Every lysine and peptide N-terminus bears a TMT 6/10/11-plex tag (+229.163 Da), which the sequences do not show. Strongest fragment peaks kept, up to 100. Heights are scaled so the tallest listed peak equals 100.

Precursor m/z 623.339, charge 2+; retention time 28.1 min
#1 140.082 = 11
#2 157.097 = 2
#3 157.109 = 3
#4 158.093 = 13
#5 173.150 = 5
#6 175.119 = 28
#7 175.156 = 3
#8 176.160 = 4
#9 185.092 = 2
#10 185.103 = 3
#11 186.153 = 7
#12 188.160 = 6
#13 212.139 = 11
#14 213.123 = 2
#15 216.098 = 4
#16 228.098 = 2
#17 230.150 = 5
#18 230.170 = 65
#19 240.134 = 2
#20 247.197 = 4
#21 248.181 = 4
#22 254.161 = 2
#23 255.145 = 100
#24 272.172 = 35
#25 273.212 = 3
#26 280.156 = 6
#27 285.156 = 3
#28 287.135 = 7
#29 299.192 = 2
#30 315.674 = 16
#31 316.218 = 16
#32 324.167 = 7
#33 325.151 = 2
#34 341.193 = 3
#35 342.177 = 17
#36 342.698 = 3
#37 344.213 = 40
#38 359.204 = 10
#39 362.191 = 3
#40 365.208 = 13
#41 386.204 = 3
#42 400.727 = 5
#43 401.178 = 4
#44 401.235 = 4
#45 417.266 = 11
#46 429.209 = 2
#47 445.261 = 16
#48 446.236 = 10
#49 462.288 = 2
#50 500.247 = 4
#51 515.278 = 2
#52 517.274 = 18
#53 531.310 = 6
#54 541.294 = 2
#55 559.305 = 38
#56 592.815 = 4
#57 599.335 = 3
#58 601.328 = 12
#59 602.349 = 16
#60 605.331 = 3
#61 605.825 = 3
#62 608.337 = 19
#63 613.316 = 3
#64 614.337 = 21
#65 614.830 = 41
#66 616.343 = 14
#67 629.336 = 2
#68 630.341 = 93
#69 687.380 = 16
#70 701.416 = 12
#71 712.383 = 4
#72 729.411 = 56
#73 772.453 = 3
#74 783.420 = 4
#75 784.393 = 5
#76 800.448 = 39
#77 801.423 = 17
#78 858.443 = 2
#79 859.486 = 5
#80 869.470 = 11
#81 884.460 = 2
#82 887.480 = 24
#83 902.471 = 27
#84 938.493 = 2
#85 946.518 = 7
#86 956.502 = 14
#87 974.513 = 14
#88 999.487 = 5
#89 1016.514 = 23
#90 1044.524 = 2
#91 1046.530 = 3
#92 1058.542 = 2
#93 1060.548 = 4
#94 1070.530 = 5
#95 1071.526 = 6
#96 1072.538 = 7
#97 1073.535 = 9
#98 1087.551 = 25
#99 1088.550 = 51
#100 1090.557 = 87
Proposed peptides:
1. NTNAVASSPR - firm, 99%
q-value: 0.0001
Measured neutral mass: 1244.663 Da
Residues whose order the peaks leave open: none
Peak assignments:
y1 175.119
y2 272.172
y3 359.204
y4 446.236
y5 517.274
y6 616.343
y7 687.380
y8 801.423
y9 902.471
b1 344.213
b2 445.261
b3 559.305
b4 630.341
b5 729.411
b6 800.448
b7 887.480
b8 974.513
y1-H2O 157.109
y1-NH3 158.093
y2-H2O 254.161
y2-NH3 255.145
y3-H2O 341.193
y3-NH3 342.177
y4-NH3 429.209
y5-NH3 500.247
y8-NH3 784.393
y9-H2O 884.460
b3-H2O 541.294
b4-NH3 613.316
b5-NH3 712.383
b6-NH3 783.420
b7-H2O 869.470
b8-H2O 956.502
a1 316.218
a2 417.266
a3 531.310
a4 602.349
a5 701.416
a6 772.453
a7 859.486
a8 946.518
precursor-H2O(2+) 614.337
precursor-NH3(2+) 614.830
SP-CO internal 157.097
SP internal 185.092
TN internal 216.098
NAV internal 285.156
TNA internal 287.135
TNAV internal 386.204
whole tag 230.170

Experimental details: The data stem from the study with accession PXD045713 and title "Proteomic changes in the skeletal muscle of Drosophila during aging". Sample species: Drosophila melanogaster. Sample details: run type: fraction series; strain: w1118; material: thorax (skeletal muscle), male; mixed conditions: age 1 week and 8 weeks; fraction: 6. Protease for the digest: trypsin. Measured on Orbitrap Fusion (HCD).